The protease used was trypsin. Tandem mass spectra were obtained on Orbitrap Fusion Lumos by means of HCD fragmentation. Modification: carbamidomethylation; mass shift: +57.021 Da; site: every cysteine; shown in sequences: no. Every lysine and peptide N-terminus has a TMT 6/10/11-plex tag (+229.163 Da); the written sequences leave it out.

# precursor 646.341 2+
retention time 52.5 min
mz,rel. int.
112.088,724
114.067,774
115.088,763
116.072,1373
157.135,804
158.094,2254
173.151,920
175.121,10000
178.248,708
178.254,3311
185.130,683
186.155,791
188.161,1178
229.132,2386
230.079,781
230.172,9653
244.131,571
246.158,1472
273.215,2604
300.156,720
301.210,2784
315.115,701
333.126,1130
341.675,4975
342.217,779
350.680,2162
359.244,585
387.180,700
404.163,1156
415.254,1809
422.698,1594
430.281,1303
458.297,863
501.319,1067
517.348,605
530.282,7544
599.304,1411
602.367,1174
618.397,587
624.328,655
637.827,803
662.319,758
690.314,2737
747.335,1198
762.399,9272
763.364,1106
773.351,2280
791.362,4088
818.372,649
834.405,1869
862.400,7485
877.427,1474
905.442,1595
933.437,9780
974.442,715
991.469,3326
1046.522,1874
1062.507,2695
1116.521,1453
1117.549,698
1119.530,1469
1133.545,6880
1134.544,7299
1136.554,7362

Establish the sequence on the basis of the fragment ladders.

The neutral mass calculated from the precursor m/z 646.341 and charge 2+ is 1290.667 Da.

The y series goes from the C-terminus, and its starting value is water plus a proton (19.018):
y1 175.121: +156.103 = R
y2 246.158: +71.037 = A
y3 359.244: +113.086 = L/I
y4 430.281: +71.037 = A
y5 501.319: +71.038 = A
y6 602.367: +101.048 = T
y7 762.399: +160.032 = C(+57.02)
y8 877.427: +115.028 = D
y9 991.469: +114.042 = N
The whole peptide (MH+) lies 300.21 above the last y ion, matching A with the terminal +229.16

b ladder, starting at 1.007 for a proton, read from the N-terminus:
b1 301.210: +300.203 = A with the terminal +229.16
b2 415.254: +114.044 = N
b3 530.282: +115.028 = D
b4 690.314: +160.032 = C(+57.02)
b5 791.362: +101.048 = T
b6 862.400: +71.038 = A
b7 933.437: +71.037 = A
b8 1046.522: +113.085 = L/I
Gap from the last b ion to MH+ - H2O: 227.14 = a gap, perhaps A + R, or L/I + N, or Q + V

It matches ANDCTAAIAR, which is 1290.655 Da by calculation. Telling L from I takes more than these masses.

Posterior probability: 99%
Annotation: y1 +R 175.121 | y2 +A 246.158 | y3 +I 359.244 | y4 +A 430.281 | y5 +A 501.319 | y6 +T 602.367 | y7 +C 762.399 | y8 +D 877.427 | y9 +N 991.469 | b1 +A 301.210 | b2 +N 415.254 | b3 +D 530.282 | b4 +C 690.314 | b5 +T 791.362 | b6 +A 862.400 | b7 +A 933.437 | b8 +I 1046.522 | y1-NH3 158.094 | y2-NH3 229.132 | y3-NH3 342.217 | y9-NH3 974.442 | b5-H2O 773.351 | a1 273.215 | a4 662.319 | a5 763.364 | a6 834.405 | a7 905.442 | parent-NH3 2+ 637.827 | AI-CO internal 157.135 | AI internal 185.130 | ND internal 230.079 | TAA internal 244.131 | CTA-H2O internal 315.115 | CTA internal 333.126 | CTAA internal 404.163 | immonium R-NH3 112.088 | cleaved tag 230.172